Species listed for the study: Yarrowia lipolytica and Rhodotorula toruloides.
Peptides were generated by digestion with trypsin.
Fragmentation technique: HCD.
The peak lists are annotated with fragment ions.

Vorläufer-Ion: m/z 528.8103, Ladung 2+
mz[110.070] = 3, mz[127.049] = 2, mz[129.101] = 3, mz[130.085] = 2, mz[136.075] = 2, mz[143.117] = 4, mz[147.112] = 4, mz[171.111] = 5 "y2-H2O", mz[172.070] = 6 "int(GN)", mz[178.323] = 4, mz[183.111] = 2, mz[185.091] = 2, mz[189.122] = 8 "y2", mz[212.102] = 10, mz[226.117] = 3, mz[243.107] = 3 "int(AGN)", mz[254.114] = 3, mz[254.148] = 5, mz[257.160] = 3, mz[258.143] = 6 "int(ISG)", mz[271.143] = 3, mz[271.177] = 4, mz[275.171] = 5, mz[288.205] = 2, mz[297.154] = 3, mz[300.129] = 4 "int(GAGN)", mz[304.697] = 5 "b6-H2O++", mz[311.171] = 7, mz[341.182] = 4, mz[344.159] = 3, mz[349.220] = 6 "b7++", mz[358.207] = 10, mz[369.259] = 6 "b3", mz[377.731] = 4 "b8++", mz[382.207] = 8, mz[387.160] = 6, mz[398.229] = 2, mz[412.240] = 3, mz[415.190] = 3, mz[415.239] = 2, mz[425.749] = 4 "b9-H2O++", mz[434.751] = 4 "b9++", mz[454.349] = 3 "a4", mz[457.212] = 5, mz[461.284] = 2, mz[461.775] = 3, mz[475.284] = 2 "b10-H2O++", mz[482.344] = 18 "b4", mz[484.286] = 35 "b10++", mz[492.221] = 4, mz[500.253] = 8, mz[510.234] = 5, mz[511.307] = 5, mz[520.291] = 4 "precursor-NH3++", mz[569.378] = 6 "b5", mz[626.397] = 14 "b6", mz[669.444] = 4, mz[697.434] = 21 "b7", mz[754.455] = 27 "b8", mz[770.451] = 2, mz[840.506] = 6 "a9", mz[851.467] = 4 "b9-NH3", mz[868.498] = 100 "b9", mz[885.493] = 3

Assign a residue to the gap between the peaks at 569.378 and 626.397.
The difference is 57.019, which corresponds to glycine (G), residue mass 57.021.

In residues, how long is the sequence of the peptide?
Residue count: 11.

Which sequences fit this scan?
RVLISGAGNVA
Reliability: firm, 99%

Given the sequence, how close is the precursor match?
The calculated value is m/z 528.8116, and the resulting error is -2.5 ppm.

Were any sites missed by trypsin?
The sequence shows 1: after R1.